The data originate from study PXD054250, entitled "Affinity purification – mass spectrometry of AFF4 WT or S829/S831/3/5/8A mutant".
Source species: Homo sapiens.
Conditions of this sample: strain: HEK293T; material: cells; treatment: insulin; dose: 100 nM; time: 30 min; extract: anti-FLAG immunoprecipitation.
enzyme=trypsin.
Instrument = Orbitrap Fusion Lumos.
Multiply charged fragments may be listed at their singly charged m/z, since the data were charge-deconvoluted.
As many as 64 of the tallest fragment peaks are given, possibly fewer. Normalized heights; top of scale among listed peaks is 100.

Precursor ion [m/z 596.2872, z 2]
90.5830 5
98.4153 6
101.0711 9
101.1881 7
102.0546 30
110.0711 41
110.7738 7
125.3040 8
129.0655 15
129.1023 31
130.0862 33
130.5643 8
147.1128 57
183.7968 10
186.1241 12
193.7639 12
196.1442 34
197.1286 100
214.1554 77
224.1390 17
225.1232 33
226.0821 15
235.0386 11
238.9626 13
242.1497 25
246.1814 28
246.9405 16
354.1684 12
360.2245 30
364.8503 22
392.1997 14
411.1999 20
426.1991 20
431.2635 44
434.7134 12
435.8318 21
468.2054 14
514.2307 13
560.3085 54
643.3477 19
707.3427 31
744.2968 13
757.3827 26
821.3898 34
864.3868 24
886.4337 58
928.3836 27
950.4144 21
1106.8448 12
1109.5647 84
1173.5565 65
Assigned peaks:
147.1128  y1 +K
246.1814  y2 +V
360.2245  y3 +N
431.2635  y4 +A
560.3085  y5 +E
707.3427  y6 +M(+15.99)
354.1684  y6^2+
821.3898  y7 +N
411.1999  y7^2+
950.4144  y8 +E
242.1497  b2 +QL
129.1023  y1-H2O
130.0862  y1-NH3
757.3827  y7-CH4SO
886.4337  y8-CH4SO
224.1390  b2-H2O
225.1232  b2-NH3
468.2054  b4-NH3
744.2968  b6-NH3
928.3836  b8-H2O
101.0711  a1
214.1554  a2
102.0546  imm E
Top candidate: QLENM(+15.99)EANVK 0.99
Modifications: oxidation on M5 | Molecular formula: C48H82N14O19S | Mass error: -0.2 ppm | From protein: Cyclin-T1 (CCNT1, O60563) | Position in protein: 406-415 | Organism: Homo sapiens